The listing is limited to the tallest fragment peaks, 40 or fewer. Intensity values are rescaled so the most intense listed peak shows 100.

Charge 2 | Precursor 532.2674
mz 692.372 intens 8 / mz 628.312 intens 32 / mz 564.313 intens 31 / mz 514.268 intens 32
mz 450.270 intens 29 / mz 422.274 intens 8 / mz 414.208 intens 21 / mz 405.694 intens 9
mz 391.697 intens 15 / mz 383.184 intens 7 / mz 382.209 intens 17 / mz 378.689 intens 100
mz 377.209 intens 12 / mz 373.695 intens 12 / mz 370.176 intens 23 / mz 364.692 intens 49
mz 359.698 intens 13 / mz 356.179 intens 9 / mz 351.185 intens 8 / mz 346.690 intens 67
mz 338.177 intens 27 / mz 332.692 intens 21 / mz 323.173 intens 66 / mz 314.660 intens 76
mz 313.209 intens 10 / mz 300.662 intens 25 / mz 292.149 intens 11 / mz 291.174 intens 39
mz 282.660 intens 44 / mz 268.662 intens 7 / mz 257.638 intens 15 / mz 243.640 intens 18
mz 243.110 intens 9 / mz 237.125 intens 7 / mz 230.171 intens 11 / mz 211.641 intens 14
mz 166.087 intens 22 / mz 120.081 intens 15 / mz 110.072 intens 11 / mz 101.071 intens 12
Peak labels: y1 +F at 166.09, y2 +A at 237.13, b1 +[+229.1629]-M[+15.9949] at 377.21, b2 +H at 514.27, b3 +N at 628.31, b4^2 +Q at 378.69, b5^2 +A at 414.21, b2-CH4SO at 450.27, b3-CH4SO at 564.31, b4-CH4SO at 692.37, b4-NH3^2 at 370.18, b5-NH3^2 at 405.69, immonium Q at 101.07, immonium H at 110.07, immonium F at 120.08, intact tag at 230.17
Call: [+229.1629]-M[+15.9949]HNQAAF [confident]
Formula: C43[13C]4H71N12[15N]O13S | Calculated mass: 1062.5120 Da | Matched intensity: 39% | Bonds covered: 6 of 6 | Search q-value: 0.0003 | Species: Desulfitobacterium hafniense | Precursor neutral mass: 1062.520 Da | Specificity: one end was not made by the enzyme

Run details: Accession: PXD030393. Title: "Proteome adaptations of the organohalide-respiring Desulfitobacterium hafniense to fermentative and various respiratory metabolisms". Source species: Desulfitobacterium hafniense DCB-2. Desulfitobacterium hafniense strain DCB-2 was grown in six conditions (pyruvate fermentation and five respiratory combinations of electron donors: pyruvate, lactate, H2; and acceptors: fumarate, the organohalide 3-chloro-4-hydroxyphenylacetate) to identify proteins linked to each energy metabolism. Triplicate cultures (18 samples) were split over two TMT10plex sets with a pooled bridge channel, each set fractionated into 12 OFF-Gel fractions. Recorded for this sample: strain: DCB-2; material: cells; extract: OFF-Gel peptide fraction; fraction: 09. Protein cleavage by trypsin. The instrument was Orbitrap Fusion Lumos, and the fragmentation method was HCD.